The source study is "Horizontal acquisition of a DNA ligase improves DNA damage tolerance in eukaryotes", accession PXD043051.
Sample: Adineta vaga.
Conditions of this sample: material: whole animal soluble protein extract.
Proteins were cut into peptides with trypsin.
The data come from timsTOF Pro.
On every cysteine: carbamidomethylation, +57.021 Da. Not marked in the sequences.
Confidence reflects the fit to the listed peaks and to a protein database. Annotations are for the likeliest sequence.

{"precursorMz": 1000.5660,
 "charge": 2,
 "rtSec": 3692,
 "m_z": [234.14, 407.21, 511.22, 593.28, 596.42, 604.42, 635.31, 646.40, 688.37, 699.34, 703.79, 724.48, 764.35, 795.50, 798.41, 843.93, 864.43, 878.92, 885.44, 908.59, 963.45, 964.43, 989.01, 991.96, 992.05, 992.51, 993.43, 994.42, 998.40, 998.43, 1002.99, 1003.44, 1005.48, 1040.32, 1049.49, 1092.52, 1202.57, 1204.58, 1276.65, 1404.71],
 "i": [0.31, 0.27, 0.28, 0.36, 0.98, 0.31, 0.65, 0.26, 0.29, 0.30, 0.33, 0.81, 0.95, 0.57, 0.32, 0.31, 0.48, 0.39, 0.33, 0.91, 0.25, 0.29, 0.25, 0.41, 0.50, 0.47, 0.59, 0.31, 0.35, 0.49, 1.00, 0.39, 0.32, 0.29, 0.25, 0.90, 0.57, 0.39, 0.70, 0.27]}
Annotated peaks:
y6 635.31
y7 +E 764.35
y10 +AAV 1005.48
y11 +S 1092.52
y13 +AL 1276.65
y14 +Q 1404.71
b5 596.42
b6 +Q 724.48
b7 +A 795.50
b8 +L 908.59
parent-NH3^2 992.05
Peptide matches:
1) KLLQLQALSAAVESTGQSR [highly likely, 90%]
Precursor mass error: +5.6 ppm | Matched intensity: 41% | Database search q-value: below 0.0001 | Neutral mass: 1999.117 Da | Residues whose order the peaks leave open: K1-L5, A10-V12, S14-R19